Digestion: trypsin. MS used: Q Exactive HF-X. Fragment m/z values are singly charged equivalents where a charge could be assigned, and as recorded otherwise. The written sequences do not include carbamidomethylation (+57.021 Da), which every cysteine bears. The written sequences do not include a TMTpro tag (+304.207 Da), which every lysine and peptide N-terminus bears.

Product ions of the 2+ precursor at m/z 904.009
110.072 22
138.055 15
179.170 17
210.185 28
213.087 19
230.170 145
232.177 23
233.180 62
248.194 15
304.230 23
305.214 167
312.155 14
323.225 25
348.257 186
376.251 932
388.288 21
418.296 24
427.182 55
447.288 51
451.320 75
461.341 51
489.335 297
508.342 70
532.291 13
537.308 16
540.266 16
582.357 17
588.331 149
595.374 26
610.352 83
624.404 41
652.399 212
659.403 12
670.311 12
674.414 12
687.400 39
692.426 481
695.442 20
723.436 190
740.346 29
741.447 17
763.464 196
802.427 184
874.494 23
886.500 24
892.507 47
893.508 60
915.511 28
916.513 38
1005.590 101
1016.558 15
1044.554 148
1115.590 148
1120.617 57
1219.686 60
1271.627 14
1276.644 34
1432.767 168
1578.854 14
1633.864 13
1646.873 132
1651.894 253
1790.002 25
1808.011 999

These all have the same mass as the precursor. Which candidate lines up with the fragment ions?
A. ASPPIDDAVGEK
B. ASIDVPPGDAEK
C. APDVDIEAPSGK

Option C. Matched b and y ions per candidate: 2 for A, 2 for B and 17 for C.

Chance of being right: 0.99
Interpreted peaks:
y1: 451.320
y2: 508.342
y3: 595.374
y4: 692.426
y5: 763.464
y6: 892.507
y7: 1005.590
y8: 1120.617
y9: 1219.686
y9^2: 610.352
b1: 376.251
b3: 588.331
b4: 687.400
b5: 802.427
b6: 915.511
b7: 1044.554
b8: 1115.590
y4-H2O: 674.414
y6-H2O: 874.494
a1: 348.257
a4: 659.403
a7: 1016.558
int. PD: 213.087
int. PDV: 312.155
int. PDVD: 427.182
int. PDVDI: 540.266
cleaved tag: 305.214